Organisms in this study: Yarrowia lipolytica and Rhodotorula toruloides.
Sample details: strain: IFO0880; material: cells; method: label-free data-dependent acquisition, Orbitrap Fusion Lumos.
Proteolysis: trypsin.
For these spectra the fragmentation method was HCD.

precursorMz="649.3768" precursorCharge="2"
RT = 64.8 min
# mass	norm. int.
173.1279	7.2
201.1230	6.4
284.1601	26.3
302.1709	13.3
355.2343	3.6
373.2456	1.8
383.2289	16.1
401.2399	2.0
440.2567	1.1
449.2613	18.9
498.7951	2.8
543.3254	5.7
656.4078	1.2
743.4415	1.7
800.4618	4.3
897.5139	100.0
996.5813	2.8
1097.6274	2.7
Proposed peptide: SLTVPGSLPASLR - confident
Modified residues: none
Calculated monoisotopic mass: 1296.7402 Da
Explained intensity: 98%
Neutral mass: 1296.739 Da
Specificity: one end was not made by the enzyme
Stretches of unproven order: S1-L2, P9-R13
Peak identities: 173.1279 a_2 | 201.1230 b_2 | 284.1601 b_3-18 | 302.1709 b_3 | 373.2456 a_4 | 383.2289 b_4-18 | 401.2399 b_4 | 440.2567 y_9-18(2+) | 449.2613 y_9(2+) | 498.7951 y_10(2+) | 543.3254 y_5 | 656.4078 y_6 | 743.4415 y_7 | 800.4618 y_8 | 897.5139 y_9 | 996.5813 y_10 | 1097.6274 y_11